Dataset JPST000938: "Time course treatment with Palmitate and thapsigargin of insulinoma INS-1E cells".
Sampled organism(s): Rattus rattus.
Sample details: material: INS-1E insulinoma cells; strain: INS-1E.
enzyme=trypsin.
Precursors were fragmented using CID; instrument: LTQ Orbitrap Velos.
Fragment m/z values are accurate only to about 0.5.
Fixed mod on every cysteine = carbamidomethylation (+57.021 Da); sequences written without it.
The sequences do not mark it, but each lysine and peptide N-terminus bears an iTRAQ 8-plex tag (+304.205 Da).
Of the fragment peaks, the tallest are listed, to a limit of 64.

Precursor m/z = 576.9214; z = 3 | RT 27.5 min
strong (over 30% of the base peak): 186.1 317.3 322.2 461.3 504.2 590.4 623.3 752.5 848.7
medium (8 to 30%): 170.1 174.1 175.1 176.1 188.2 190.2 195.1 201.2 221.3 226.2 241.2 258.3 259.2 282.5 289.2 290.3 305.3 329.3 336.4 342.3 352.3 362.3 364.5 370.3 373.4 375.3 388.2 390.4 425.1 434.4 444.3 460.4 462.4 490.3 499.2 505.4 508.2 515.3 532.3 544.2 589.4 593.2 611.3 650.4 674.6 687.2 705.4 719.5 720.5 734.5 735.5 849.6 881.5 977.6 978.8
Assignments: 322.2 [y2], 362.3 [b1], 461.3 [b2], 462.4 [b2 isotope], 490.3 [y4-H2O], 508.2 [y4], 590.4 [b3], 611.3 [b8++], 623.3 [y5], 719.5 [b4], 720.5 [b4 isotope], 752.5 [y6], 848.7 [b5], 849.6 [b5 isotope], 881.5 [y7], 977.6 [b6]
Top candidate: GVEEEEEDGEM[Oxidation]R [very strong]
Mods: oxidation on M11
Molecular formula: C61[13C]7H109N18[15N]O31S
Explained intensity: 42%
Measured neutral mass: 1727.742 Da